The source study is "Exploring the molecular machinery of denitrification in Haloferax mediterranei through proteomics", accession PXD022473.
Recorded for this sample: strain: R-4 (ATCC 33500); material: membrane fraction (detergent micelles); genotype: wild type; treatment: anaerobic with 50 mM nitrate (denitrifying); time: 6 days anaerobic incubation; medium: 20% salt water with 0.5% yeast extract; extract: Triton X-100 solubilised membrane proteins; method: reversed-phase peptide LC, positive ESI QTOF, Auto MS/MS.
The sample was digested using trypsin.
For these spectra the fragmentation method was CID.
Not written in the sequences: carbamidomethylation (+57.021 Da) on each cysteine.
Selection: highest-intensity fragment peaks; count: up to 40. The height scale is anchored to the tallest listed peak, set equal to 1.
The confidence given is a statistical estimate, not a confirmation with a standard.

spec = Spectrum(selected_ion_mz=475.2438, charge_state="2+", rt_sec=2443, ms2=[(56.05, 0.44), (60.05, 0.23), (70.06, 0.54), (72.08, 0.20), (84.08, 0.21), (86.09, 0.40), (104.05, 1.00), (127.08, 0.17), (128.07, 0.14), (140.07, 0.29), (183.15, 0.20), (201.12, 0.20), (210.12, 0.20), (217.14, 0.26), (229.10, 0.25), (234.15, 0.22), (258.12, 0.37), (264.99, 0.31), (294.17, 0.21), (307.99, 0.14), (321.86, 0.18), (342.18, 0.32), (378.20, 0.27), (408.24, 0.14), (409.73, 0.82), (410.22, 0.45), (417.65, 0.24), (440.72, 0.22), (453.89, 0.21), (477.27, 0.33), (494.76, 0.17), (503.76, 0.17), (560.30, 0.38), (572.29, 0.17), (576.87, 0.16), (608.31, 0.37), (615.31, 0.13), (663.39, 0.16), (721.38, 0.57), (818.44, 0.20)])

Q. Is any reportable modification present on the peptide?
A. No, none to report.

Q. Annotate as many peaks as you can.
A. y2 = 234.15, y4 = 378.20, y5 = 477.27, y6 = 608.31, y7 = 721.38, y8 = 818.44, y8(2+) = 409.73, b2 = 229.10, b3 = 342.18, b5 = 572.29, immonium P = 70.06, immonium V = 72.08, immonium K-17 = 84.08, immonium L/I = 86.09, immonium M = 104.05

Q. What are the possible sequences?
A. MPIMVGSSK, 0.99

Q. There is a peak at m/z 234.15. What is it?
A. m/z 234.15 is y2: the last 2 residues (SK), charge 1+.

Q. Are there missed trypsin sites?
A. Count: 0.

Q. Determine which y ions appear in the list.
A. y2, y4, y5, y6, y7 and y8.